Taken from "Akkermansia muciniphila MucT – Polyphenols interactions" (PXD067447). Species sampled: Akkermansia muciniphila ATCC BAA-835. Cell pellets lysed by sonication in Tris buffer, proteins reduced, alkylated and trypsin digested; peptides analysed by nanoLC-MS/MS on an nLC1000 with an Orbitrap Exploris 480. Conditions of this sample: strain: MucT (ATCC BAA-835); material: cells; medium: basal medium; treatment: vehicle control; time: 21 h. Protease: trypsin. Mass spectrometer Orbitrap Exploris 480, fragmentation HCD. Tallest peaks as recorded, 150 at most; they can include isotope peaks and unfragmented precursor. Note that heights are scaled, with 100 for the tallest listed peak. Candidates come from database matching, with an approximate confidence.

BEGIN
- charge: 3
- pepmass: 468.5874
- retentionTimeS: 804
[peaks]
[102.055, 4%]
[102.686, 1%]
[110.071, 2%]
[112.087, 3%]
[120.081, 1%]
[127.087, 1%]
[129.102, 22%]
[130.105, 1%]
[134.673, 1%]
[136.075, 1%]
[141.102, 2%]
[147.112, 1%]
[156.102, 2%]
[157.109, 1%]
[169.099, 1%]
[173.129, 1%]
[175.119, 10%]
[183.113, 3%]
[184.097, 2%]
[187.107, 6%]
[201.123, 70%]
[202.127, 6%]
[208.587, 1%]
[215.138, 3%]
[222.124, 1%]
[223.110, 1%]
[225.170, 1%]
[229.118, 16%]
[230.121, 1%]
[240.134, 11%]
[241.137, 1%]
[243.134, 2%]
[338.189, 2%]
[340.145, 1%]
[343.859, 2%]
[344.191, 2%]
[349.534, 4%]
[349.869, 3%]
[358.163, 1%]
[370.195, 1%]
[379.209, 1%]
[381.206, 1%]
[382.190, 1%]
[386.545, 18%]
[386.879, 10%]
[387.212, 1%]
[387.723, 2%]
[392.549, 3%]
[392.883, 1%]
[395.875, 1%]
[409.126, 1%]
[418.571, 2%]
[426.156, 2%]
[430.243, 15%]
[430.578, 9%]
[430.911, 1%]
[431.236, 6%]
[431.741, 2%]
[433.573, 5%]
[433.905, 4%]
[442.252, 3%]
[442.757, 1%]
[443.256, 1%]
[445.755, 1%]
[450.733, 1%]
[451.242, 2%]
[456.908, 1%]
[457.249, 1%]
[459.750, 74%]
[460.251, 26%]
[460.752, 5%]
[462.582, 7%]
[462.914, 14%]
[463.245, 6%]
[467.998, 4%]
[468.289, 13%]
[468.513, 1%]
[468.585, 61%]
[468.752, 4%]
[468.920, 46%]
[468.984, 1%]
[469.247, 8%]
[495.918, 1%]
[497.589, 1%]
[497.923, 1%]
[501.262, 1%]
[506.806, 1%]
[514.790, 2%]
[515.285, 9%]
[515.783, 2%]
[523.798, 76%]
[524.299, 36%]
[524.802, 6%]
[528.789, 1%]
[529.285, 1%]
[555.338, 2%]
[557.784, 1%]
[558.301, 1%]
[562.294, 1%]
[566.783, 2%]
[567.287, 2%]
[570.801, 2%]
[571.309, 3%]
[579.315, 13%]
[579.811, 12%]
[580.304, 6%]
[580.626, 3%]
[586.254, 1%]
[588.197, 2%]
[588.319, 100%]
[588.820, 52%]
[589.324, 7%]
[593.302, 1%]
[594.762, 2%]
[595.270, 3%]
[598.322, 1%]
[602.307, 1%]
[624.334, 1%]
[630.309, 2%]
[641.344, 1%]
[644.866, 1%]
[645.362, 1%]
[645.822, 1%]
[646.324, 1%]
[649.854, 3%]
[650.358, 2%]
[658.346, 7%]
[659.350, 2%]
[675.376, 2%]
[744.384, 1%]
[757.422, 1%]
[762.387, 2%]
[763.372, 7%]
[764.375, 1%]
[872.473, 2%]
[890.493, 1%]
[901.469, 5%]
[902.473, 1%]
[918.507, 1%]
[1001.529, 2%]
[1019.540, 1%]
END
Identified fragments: y(1)+ = 175.12, y(5)+ = 675.38, y(5)++ = 338.19, y(6)++ = 387.72, y(7)++ = 431.24, y(8)++ = 459.75, y(9)++ = 523.80, y(9)+++ = 349.53, y(10)++ = 588.32, y(10)+++ = 392.55, y(11)++ = 644.87, y(11)+++ = 430.24, b(2)+ = 229.12, b(3)+ = 358.16, b(6)+ = 630.31, y(1)-H2O+ = 157.11, y(3)-NH3+ = 442.25, y(4)-NH3+ = 555.34, y(5)-NH3+ = 658.35, y(6)-NH3++ = 379.21, y(8)-NH3+ = 901.47, y(9)-H2O++ = 514.79, y(9)-NH3++ = 515.29, y(10)-H2O++ = 579.32, a(2)+ = 201.12, p-H2O+++ = 462.58, p-NH3+++ = 462.91, p+++ = 468.59, int SV-H2O = 169.10, int SV = 187.11, int LE-CO = 215.14, int LE = 243.13, int CLQR = 501.26, imm E = 102.06, imm R-NH3 = 112.09, a(2)+ M+1 = 202.13, b(2)+ M+1 = 230.12, y(9)+++ M+1 = 349.87, y(10)+++ M+1 = 392.88, y(11)+++ M+1 = 430.58, y(11)+++ M+2 = 430.91, y(7)++ M+1 = 431.74, y(3)-NH3+ M+1 = 443.26, y(8)++ M+1 = 460.25, y(8)++ M+2 = 460.75, p-NH3+++ M+1 = 463.25, p+++ M+1 = 468.92, y(9)-NH3++ M+1 = 515.78, y(9)++ M+1 = 524.30, y(9)++ M+2 = 524.80, y(10)-H2O++ M+1 = 579.81, y(10)++ M+1 = 588.82, y(10)++ M+2 = 589.32, y(11)++ M+1 = 645.36, y(5)-NH3+ M+1 = 659.35, y(8)-NH3+ M+1 = 902.47
Matches: {"DLEKGSVCLQRR": 0.99}
Chemical formula: C57H102N20O19S; Theoretical neutral mass: 1402.7351 Da; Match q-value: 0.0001; Source protein: Proline--tRNA ligase (proS, B2UL92); Protein positions: 376-387; Residues whose order the peaks leave open: C8-R11